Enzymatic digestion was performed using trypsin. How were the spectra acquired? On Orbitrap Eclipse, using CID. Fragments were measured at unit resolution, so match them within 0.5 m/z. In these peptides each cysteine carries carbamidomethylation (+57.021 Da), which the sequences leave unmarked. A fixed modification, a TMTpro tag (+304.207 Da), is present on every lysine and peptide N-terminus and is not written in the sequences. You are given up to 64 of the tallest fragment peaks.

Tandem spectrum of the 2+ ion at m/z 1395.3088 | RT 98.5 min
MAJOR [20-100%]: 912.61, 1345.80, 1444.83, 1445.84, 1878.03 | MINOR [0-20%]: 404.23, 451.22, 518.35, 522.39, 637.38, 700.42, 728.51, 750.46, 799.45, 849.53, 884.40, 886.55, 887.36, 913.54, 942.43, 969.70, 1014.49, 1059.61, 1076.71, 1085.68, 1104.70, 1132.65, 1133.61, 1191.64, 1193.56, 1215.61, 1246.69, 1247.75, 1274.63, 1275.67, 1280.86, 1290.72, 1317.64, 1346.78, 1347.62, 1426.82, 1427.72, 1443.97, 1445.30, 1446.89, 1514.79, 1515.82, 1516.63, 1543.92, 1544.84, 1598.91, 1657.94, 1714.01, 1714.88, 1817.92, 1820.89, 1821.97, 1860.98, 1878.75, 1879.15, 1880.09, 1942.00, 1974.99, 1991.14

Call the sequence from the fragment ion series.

Since the precursor at m/z 1395.3088 has charge 2+, its neutral mass is 2788.603 Da.

The y ions, taken from the C-terminus, build up from water plus a proton (19.018):
y1 451.22: +432.20 = K(+304.21)
y2 522.39: +71.17 = A
y3 637.38: +114.99 = D
y4 750.46: +113.08 = L/I
y5 849.53: +99.07 = V
y7 1076.71: +227.18 = possibly A + R, or L/I + N, or Q + V (order not shown)
y8 1191.64: +114.93 = D
y9 1290.72: +99.08 = V
y11 1444.83: +154.11 = possibly G + P (order not shown)
y12 1543.92: +99.09 = V
y13 1657.94: +114.02 = N
y14 1820.89: +162.95 = Y
y15 1878.03: +57.14 = G
y16 1991.14: +113.11 = L/I
Step from the final y ion to the whole peptide (MH+): 798.47 = an unresolved gap

Start at 1.007 (a proton) and follow the b series from the N-terminus:
b1 404.23: +403.22 = V with the terminal +304.21
b? 518.35: +114.12 = tentatively N, or G + G
b? 728.51: +210.16 = possibly L/I + P (order not shown)
b? 799.45: +70.94 = A
b? 912.61: +113.16 = L/I
b? 969.70: +57.09 = G
b? 1132.65: +162.95 = Y
b? 1246.69: +114.04 = N
b? 1345.80: +99.11 = V
b? 1598.91: +253.11 = possibly P + R (order not shown)
b? 1714.01: +115.10 = D

Reading, N- to C-terminus: V[114.12][210.16]ALGYNV[154.11]VD[227.18]VLDAK (unresolved stretches are given as masses). Leu and Ile weigh the same, so both are written L.

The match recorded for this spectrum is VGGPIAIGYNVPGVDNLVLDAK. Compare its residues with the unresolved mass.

The gap of 114.12 is GG, calculated 114.043.
The gap of 210.16 is PI, calculated 210.137.
The gap of 154.11 is PG, calculated 154.074.
The gap of 227.18 is NL, calculated 227.127.
Calculated mass 2788.598 Da; observed 2788.603 Da.

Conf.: 99%
Matched peaks: 404.23 b1; 451.22 y1; 518.35 b3; 522.39 y2; 637.38 y3; 700.42 a5; 728.51 b5; 750.46 y4; 799.45 b6; 849.53 y5; 912.61 b7; 913.54 b7+i; 969.70 b8; 1059.61 y7-NH3; 1076.71 y7; 1104.70 a9; 1132.65 b9; 1133.61 b9+i; 1191.64 y8; 1246.69 b10; 1247.75 b10+i; 1290.72 y9; 1345.80 b11; 1346.78 b11+i; 1426.82 y11-H2O; 1427.72 y11-NH3; 1444.83 y11; 1543.92 y12; 1544.84 y12+i; 1598.91 b14; 1657.94 y13; 1714.01 b15; 1714.88 b15+i; 1820.89 y14; 1821.97 y14+i; 1860.98 y15-NH3; 1878.03 y15; 1991.14 y16